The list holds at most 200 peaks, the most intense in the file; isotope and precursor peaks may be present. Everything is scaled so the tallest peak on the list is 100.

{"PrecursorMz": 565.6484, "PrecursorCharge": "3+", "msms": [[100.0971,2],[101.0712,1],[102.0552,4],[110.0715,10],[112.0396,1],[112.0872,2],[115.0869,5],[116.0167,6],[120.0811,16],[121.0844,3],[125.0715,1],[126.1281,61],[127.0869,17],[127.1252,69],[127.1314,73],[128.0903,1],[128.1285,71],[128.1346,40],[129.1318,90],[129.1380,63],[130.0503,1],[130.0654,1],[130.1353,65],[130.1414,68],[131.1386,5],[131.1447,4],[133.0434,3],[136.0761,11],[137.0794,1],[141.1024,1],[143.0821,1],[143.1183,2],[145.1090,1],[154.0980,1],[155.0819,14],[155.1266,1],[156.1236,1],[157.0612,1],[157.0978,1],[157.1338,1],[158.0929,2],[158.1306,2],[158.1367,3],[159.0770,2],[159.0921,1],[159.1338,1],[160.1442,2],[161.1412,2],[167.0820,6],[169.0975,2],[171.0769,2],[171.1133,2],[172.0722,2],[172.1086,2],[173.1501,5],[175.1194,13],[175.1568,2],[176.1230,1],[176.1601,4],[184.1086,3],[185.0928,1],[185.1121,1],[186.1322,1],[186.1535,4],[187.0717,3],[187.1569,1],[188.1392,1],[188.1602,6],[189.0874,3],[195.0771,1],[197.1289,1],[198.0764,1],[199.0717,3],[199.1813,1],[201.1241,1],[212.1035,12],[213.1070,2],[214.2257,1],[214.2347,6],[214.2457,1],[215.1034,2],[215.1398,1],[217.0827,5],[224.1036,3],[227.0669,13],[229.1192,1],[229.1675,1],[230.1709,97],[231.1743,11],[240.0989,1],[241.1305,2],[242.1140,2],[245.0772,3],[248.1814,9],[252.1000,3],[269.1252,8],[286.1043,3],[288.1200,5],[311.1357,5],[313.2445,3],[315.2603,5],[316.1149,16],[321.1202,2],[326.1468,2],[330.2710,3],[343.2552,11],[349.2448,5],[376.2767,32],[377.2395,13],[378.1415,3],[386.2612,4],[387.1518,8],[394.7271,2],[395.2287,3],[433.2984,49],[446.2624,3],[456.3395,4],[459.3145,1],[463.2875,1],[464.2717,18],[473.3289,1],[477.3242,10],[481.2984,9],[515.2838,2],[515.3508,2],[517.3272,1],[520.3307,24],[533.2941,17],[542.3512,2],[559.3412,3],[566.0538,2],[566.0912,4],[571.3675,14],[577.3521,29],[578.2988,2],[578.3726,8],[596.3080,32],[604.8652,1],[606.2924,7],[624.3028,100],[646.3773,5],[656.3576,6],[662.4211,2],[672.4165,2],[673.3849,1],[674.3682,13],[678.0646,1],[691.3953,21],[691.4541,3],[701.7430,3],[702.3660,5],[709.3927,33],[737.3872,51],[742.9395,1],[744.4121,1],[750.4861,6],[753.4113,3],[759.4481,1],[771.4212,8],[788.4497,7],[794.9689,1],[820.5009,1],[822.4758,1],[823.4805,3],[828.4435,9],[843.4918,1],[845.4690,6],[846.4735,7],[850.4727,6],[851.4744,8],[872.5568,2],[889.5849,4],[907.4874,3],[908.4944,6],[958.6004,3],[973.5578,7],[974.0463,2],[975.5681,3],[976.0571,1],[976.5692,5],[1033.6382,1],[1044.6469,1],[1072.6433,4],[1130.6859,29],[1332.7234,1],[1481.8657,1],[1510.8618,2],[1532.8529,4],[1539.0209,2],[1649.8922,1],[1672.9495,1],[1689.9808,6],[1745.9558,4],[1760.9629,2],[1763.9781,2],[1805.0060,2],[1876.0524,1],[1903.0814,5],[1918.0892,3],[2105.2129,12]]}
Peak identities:
376.2767: y1 +K[+229.1629]
433.2984: y2 +G
520.3307: y3 +S
577.3521: y4 +G
691.3953: y5 +N
788.4497: y6 +P
394.7271: y6^2
845.4690: y7 +G
377.2395: b1 +[+229.1629]-F
464.2717: b2 +S
624.3028: b3 +C[+57.0215]
737.3872: b4 +I
850.4727: b5 +I
907.4874: b6 +G
559.3412: y4-H2O
673.3849: y5-H2O
674.3682: y5-NH3
771.4212: y6-NH3
828.4435: y7-NH3
446.2624: b2-H2O
606.2924: b3-H2O
349.2448: a1
596.3080: a3
709.3927: a4
822.4758: a5
127.0869: int(GP-CO)
143.1183: int(IG-CO)
155.0819: int(GP)
171.1133: int(IG)
172.0722: int(NG)
184.1086: int(PN-CO)
212.1035: int(PN)
269.1252: int(GPN)
326.1468: int(GPNG)
120.0811: Imm-F
133.0434: Imm-C(cam)
230.1709: intact tag
126.1281: reporter
127.1252: reporter
127.1314: reporter
128.1285: reporter
128.1346: reporter
129.1318: reporter
129.1380: reporter
130.1353: reporter
130.1414: reporter
131.1386: reporter
131.1447: reporter
121.0844: Imm-F isotope
128.0903: int(GP-CO) isotope
185.1121: int(PN-CO) isotope
213.1070: int(PN) isotope
231.1743: intact tag isotope
Candidate: [+229.1629]-FSC[+57.0215]IIGPNGSGK[+229.1629] (prob. 99%)
Modified residues: a TMT 6/10/11-plex tag on the N-terminus, carbamidomethylation on C3 and a TMT 6/10/11-plex tag on K12
Theoretical neutral mass: 1693.9227 Da
Matched intensity: 71%
Backbone bonds with an ion: 11 of 11
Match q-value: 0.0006
Source protein: Structural maintenance of chromosomes protein 4 (SMC4, Q9NTJ3)
Location: 108-119
Species: Homo sapiens
Residues the ladder does not order: none

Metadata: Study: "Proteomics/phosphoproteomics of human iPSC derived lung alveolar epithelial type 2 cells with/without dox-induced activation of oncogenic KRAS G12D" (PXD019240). The sample derives from Homo sapiens. Experimental condition: strain: iPSC line with NKX2-1 GFP and SFTPC tdTomato reporters; material: iPSC-derived alveolar epithelial type 2 cells; genotype: doxycycline-inducible KRAS G12D in AAVS1; extract: whole proteome; tmt mix: doxycycline vs vehicle. Proteins were subjected to digestion with trypsin. Mass spectrometer used: Q Exactive HF-X. Where isotope peaks gave a fragment's charge, it was converted to its singly charged m/z.